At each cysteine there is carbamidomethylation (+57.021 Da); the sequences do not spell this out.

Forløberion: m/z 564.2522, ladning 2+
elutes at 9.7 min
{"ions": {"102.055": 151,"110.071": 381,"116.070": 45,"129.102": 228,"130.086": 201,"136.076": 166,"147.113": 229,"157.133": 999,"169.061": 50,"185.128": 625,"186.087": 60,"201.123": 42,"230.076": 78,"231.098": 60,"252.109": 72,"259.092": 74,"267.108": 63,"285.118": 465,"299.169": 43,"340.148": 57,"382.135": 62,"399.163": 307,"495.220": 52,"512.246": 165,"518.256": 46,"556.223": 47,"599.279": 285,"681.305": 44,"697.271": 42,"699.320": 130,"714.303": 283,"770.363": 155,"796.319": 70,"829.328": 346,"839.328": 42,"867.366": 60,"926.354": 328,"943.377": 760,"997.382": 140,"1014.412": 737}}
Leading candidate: IANDN(+0.98)SLNHE
Estimated probability: 99%
Modified residues: deamidation on N5 | Explained intensity: 79% | Backbone bonds with an ion: 8 of 9 | Protein's organism: Homo sapiens | Neutral mass: 1126.490 Da
Fragment ions:
157.133 a2
943.377 y8
1014.412 y9
185.128 b2
285.118 y2
110.071 imm H
829.328 y7
926.354 y8-NH3
399.163 y3
599.279 y5
714.303 y6
512.246 y4
102.055 imm E
997.382 y9-NH3
230.076 int(ND)
252.109 int(NH)
267.108 y2-H2O
382.135 y3-NH3
186.087 int(AN)
495.220 y4-NH3
299.169 b3
201.123 int(SL)
697.271 y6-NH3

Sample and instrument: Sample: Homo sapiens. Experimental condition: method: Q Exactive, LC-MS/MS. These are HCD spectra.